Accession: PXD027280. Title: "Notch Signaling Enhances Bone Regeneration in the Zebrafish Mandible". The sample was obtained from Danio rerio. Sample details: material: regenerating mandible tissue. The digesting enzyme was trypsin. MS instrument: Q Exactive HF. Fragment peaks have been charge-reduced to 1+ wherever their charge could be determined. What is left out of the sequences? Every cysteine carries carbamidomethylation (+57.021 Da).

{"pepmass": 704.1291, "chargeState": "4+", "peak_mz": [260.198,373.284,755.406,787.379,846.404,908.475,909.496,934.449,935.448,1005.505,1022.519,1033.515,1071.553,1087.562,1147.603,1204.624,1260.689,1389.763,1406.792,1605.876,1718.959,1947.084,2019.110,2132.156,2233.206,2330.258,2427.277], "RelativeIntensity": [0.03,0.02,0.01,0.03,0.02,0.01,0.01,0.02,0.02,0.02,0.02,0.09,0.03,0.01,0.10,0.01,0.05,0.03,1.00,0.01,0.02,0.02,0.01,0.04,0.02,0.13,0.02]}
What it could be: {"ALGQNPTNAEVLHVLGKPKPEDMQVK": "very likely, 90%"}
Modifications: none
Elemental formula: C123H205N35O38S
Theoretical neutral mass: 2812.4905 Da
Share of listed intensity explained: 16%
Source protein: Atrial myosin light chain (myl13, Q7ZUB0)
Protein's organism: Danio rerio
Precursor neutral mass: 2812.487 Da
Order not fixed by the main ion series: A1-N5, N8-A9, E10-V11, H13-K17, P18-K19, P20-K26
Fragment ions:
| m/z | ion |
|---|---|
| 846.404 | y7 |
| 1071.553 | y9 |
| 1605.876 | y14 |
| 1718.959 | y15 |
| 1947.084 | y17 |
| 2132.156 | y19 |
| 2233.206 | y20 |
| 2330.258 | y21 |
| 2427.277 | y22-NH3 |